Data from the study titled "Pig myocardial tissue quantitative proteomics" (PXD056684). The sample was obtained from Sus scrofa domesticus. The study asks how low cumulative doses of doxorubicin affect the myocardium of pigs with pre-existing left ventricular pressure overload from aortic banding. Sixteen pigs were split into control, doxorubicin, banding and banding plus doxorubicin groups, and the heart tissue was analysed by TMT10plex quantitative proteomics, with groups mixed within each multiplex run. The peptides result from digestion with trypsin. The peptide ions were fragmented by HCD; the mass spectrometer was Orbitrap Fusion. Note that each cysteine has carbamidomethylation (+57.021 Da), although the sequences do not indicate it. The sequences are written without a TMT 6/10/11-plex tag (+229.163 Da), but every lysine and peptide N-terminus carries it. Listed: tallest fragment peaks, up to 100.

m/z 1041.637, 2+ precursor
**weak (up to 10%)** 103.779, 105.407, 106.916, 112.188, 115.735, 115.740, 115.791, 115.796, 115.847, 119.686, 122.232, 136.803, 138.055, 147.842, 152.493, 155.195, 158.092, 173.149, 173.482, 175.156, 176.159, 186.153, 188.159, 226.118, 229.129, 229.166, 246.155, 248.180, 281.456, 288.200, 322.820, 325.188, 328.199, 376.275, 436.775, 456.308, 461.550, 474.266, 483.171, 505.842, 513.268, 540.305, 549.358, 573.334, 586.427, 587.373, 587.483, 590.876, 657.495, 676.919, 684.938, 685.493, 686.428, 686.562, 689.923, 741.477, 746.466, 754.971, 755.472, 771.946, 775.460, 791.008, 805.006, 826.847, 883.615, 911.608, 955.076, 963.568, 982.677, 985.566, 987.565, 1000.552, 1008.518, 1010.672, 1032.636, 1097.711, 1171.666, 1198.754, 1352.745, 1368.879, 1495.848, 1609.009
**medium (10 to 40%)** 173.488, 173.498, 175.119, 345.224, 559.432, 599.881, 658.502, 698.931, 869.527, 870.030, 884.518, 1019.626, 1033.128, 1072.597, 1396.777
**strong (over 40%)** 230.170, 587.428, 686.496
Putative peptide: KVPQVSTPTLVEVAR (confidence 99%)
Chemical formula: C88[13C]8H166N22[15N]2O26
Theoretical neutral mass: 2081.2614 Da
Share of listed intensity explained: 73%
Neutral mass: 2081.259 Da
Marked peaks: {"175.119": "y1 +R", "246.155": "y2 +A", "345.224": "y3 +V", "474.266": "y4 +E", "573.334": "y5 +V", "884.518": "y8 +PTL", "985.566": "y9 +T", "1072.597": "y10 +S", "1171.666": "y11 +V", "1396.777": "y13 +PQ", "1495.848": "y14 +V", "587.428": "b1 +K", "686.496": "b2 +V", "911.608": "b4 +PQ", "1010.672": "b5 +V", "1097.711": "b6 +S", "1198.754": "b7 +T", "599.881": "b7^2", "698.931": "b9^2 +PT", "755.472": "b10^2 +L", "1609.009": "b11 +V", "805.006": "b11^2", "869.527": "b12^2 +E", "158.092": "y1-NH3", "229.129": "y2-NH3", "328.199": "y3-NH3", "590.876": "b7-H2O^2", "689.923": "b9-H2O^2", "746.466": "b10-H2O^2", "559.432": "a1", "658.502": "a2", "883.615": "a4", "982.677": "a5", "1032.636": "prec-H2O^2", "1033.128": "prec-NH3^2", "226.118": "int(PQ)", "325.188": "int(VPQ)", "513.268": "int(PQVST)", "540.305": "int(PTLVE)", "230.170": "whole tag", "870.030": "b12^2 iso1"}